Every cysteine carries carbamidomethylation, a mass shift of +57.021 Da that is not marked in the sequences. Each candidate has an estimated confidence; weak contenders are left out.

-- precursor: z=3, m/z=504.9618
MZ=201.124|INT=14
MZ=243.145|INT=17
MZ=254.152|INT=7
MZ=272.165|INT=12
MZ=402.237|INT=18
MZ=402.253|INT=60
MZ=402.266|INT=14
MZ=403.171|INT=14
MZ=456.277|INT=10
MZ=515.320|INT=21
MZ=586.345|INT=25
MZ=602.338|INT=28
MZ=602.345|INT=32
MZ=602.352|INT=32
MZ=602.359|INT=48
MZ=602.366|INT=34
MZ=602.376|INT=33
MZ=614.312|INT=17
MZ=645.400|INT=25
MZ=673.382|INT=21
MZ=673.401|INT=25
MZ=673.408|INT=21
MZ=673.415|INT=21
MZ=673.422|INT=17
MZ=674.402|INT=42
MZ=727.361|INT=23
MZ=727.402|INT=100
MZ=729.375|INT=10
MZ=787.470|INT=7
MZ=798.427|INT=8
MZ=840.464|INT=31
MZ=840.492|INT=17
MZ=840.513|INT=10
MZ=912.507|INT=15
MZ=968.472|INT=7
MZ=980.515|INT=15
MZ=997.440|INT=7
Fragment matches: b6 = 727.402; y3 = 402.253; y5 = 602.359; y6 = 673.401; y4 = 515.320; b7 = 840.492; b2 = 243.145; b5 = 614.312
Peptide call: NKIEELLASLLNR (prob. 90%)
PTMs: none | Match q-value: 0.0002 | Protein: DNA polymerase iota (POLI, Q9UNA4) | Order not shown by the fragments: N1-K2, I3-E5, L11-R13

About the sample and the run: The sample is from Homo sapiens. Sample conditions: strain: 201B7 induced pluripotent stem cell line (passage 32); material: cell lysate tryptic digest. Digestion protease: trypsin. Run on TripleTOF 5600.